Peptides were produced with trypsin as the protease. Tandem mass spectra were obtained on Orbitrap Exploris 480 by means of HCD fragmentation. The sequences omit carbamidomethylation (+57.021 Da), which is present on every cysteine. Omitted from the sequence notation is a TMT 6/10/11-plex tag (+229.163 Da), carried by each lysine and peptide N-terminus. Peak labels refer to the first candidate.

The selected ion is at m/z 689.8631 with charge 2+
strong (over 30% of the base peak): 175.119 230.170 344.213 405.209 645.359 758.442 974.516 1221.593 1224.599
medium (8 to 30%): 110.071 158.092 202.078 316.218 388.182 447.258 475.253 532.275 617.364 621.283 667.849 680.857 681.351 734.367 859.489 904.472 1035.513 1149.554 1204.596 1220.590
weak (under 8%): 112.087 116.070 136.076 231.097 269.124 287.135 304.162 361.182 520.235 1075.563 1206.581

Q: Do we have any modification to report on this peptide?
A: Nope.

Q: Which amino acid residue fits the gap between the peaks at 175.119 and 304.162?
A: Between the peaks lies a gap of 129.043, matching glutamate (E), for which the residue mass is 129.043.

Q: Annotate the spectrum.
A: {"175.119": "y1 +R", "304.162": "y2 +E", "405.209": "y3 +T", "520.235": "y4 +D", "621.283": "y5 +T", "734.367": "y6 +I", "904.472": "y8 +GL", "1035.513": "y9 +M", "344.213": "b1 +N", "475.253": "b2 +M", "532.275": "b3 +G", "645.359": "b4 +L", "758.442": "b5 +I", "859.489": "b6 +T", "974.516": "b7 +D", "1075.563": "b8 +T", "1204.596": "b9 +E", "158.092": "y1-NH3", "287.135": "y2-NH3", "388.182": "y3-NH3", "316.218": "a1", "447.258": "a2", "617.364": "a4", "680.857": "prec-H2O++", "681.351": "prec-NH3++", "231.097": "int. TE", "112.087": "imm. R-NH3", "230.170": "whole tag"}

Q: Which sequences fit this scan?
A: NMGLITDTER
Match confidence: almost certain, 99%

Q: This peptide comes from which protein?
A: DNA-directed RNA polymerase subunit beta' (rpoC, A0A1Z3W9B4, Chryseobacterium indologenes), residues 681 to 690; it is shared, with other genes numbering 1.

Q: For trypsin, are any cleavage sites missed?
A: None present.

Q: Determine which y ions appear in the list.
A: y1, y2, y3, y4, y5, y6, y8 and y9.